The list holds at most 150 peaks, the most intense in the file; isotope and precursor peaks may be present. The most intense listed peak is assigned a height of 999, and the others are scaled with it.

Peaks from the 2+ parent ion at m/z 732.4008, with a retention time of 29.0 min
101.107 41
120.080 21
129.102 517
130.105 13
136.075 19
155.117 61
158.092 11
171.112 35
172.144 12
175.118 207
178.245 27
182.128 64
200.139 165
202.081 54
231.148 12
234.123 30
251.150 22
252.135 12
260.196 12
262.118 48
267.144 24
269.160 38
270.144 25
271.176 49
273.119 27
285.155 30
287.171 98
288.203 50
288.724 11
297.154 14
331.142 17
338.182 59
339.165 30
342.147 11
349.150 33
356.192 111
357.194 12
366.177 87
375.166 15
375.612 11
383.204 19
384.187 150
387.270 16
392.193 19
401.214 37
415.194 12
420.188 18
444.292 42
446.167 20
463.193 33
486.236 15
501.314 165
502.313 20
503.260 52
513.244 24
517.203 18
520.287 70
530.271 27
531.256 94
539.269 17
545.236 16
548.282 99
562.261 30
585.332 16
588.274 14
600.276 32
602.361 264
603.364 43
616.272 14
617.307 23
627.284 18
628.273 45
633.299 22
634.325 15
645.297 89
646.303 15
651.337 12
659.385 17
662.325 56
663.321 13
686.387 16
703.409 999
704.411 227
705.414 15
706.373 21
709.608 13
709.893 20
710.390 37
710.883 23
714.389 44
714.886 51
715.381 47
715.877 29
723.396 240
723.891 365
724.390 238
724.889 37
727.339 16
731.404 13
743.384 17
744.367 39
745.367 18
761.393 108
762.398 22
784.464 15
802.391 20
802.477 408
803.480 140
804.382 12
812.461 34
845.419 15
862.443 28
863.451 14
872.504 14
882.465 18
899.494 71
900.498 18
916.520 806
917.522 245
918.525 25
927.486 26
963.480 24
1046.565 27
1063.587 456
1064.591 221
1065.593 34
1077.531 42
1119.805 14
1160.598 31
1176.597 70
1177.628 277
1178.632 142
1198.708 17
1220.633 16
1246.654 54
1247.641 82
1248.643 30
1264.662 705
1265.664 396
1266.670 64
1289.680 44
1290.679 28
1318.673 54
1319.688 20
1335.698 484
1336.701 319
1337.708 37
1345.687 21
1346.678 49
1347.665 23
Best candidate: KASNFNVTTGGVIR - 0.99
Mass error: -1.5 ppm | Explained intensity: 82% | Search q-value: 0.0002 | Residues the ladder does not order: none
Annotation: {"175.118": "y1 +R", "288.203": "y2 +I", "387.270": "y3 +V", "444.292": "y4 +G", "501.314": "y5 +G", "602.361": "y6 +T", "703.409": "y7 +T", "802.477": "y8 +V", "916.520": "y9 +N", "1063.587": "y10 +F", "1177.628": "y11 +N", "1264.662": "y12 +S", "1335.698": "y13 +A", "200.139": "b2 +KA", "287.171": "b3 +S", "401.214": "b4 +N", "548.282": "b5 +F", "662.325": "b6 +N", "761.393": "b7 +V", "862.443": "b8 +T", "963.480": "b9 +T", "1077.531": "b11 +GG", "539.269": "b11²⁺", "1176.597": "b12 +V", "1289.680": "b13 +I", "158.092": "y1-NH3", "271.176": "y2-NH3", "585.332": "y6-NH3", "686.387": "y7-NH3", "784.464": "y8-H2O", "899.494": "y9-NH3", "1046.565": "y10-NH3", "1160.598": "y11-NH3", "1246.654": "y12-H2O", "1247.641": "y12-NH3", "1318.673": "y13-NH3", "182.128": "b2-H2O", "269.160": "b3-H2O", "270.144": "b3-NH3", "383.204": "b4-H2O", "384.187": "b4-NH3", "530.271": "b5-H2O", "531.256": "b5-NH3", "645.297": "b6-NH3", "743.384": "b7-H2O", "744.367": "b7-NH3", "845.419": "b8-NH3", "101.107": "a1", "172.144": "a2", "520.287": "a5", "723.396": "precursor-H2O²⁺", "723.891": "precursor-NH3²⁺", "202.081": "SN internal", "234.123": "NF-CO internal", "262.118": "NF internal", "273.119": "ASN internal", "331.142": "SNF-H2O internal", "349.150": "SNF internal", "420.188": "ASNF internal", "463.193": "SNFN internal", "120.080": "imm(F)", "502.313": "y5 13C", "603.364": "y6 13C", "646.303": "b6-NH3 13C", "704.411": "y7 13C", "705.414": "y7 13C2", "724.390": "precursor-NH3²⁺ 13C", "724.889": "precursor-NH3²⁺ 13C2", "745.367": "b7-NH3 13C", "762.398": "b7 13C", "803.480": "y8 13C", "863.451": "b8 13C", "900.498": "y9-NH3 13C", "917.522": "y9 13C", "918.525": "y9 13C2", "1064.591": "y10 13C", "1065.593": "y10 13C2", "1178.632": "y11 13C", "1248.643": "y12-NH3 13C", "1265.664": "y12 13C", "1266.670": "y12 13C2", "1290.679": "b13 13C", "1336.701": "y13 13C", "1337.708": "y13 13C2"}

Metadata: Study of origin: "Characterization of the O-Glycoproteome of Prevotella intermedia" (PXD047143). Derived from Prevotella intermedia ATCC 25611 = DSM 20706. Conditions of this sample: strain: ATCC 25611. The digestion used trypsin. The instrument in this experiment was Orbitrap Fusion Lumos.